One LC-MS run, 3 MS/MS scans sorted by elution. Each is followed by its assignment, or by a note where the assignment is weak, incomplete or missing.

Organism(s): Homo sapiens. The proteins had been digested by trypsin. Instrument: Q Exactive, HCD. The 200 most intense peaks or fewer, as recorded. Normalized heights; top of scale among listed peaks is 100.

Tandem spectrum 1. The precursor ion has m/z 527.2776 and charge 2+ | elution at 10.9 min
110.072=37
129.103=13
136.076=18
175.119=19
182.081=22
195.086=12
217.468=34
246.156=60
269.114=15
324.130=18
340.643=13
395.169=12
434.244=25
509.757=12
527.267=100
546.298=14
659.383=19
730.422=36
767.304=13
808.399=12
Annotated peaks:
175.119: y_1
246.156: y_2
546.298: y_4
659.383: y_5
730.422: y_6
434.244: y_7²⁺
324.130: b_3
395.169: b_4
808.399: b_7
110.072: immonium H
Sequence: GEHALK(cam)DAR (about even, 40%); GEHALKD(cam)AR (less likely, 30%)
Positional isomers that this scan does not fully resolve.

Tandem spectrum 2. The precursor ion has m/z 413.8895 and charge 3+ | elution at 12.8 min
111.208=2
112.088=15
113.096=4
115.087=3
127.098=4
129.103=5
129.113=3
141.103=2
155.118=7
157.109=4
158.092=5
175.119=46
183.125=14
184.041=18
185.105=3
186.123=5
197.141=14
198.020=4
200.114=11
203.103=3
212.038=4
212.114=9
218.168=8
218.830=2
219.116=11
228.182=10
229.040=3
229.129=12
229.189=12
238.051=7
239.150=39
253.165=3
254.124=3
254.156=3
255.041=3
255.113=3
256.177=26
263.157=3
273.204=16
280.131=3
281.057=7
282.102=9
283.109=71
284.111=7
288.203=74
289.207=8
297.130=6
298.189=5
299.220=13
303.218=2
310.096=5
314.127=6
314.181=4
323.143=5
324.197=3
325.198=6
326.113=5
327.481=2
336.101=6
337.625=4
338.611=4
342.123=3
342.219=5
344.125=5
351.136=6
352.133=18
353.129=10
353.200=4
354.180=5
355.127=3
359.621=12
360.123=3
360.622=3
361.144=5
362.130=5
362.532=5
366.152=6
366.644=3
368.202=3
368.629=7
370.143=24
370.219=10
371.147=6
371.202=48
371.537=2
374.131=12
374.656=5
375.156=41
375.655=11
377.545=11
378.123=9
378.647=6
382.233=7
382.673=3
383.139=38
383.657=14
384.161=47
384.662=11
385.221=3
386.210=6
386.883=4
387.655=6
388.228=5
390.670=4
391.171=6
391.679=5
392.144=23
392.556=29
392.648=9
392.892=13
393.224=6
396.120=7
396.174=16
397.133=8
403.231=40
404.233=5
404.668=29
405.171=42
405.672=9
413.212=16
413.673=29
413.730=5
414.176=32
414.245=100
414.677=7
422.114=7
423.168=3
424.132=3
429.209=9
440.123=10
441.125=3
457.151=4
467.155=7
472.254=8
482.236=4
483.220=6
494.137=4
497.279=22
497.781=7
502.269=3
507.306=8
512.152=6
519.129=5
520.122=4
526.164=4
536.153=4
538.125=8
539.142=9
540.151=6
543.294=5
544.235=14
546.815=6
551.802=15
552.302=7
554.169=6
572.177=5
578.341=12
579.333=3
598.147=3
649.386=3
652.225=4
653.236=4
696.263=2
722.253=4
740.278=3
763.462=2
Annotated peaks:
175.119: y_1
303.218: y_2
507.306: y_4
254.156: y_4²⁺
578.341: y_5
763.462: y_6
382.233: y_6²⁺
497.279: y_8²⁺
546.815: y_9²⁺
157.109: y_1-H2O
158.092: y_1-NH3
219.116: a_2
392.556: p-CH4SO³⁺
112.088: immonium R-NH3
129.113: immonium R
392.892: p-CH4SO³⁺ 13C
393.224: p-CH4SO³⁺ 13C2
497.781: y_8²⁺ 13C
Sequence: M(ox)VTEK(cam)AGFKR (less likely, 35%)

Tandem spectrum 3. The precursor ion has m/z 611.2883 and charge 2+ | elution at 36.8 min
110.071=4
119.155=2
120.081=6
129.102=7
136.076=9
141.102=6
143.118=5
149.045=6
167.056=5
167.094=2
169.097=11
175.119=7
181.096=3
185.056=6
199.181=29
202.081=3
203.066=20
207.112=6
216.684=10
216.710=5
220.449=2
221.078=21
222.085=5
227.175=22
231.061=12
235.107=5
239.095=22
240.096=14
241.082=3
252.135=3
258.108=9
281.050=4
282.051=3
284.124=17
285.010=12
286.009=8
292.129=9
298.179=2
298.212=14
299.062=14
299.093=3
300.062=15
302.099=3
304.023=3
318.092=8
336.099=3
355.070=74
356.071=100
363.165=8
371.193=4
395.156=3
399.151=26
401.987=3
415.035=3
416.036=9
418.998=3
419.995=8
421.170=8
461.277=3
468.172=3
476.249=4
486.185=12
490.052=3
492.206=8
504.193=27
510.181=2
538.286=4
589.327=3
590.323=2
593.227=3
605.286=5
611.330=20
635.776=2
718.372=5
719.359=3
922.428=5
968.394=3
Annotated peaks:
221.078: y_2
336.099: y_3
504.193: y_5
227.175: b_2
298.212: b_3
461.277: b_4
589.327: b_5
718.372: b_6
203.066: y_2-H2O
318.092: y_3-H2O
486.185: y_5-H2O
199.181: a_2
284.124: internal-PAD
302.099: internal-ADD
363.165: internal-AYQ
399.151: internal-PADD
421.170: internal-YQE
476.249: internal-IAYQ
492.206: internal-AYQE
136.076: immonium Y
Sequence: LIAYQEPADDS (almost certain, 99%)
Precursor error: +4.9 ppm
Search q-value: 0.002
Organism: Homo sapiens
Specificity: one end was not made by the enzyme
Stretches of unproven order: P7-A8, D10-S11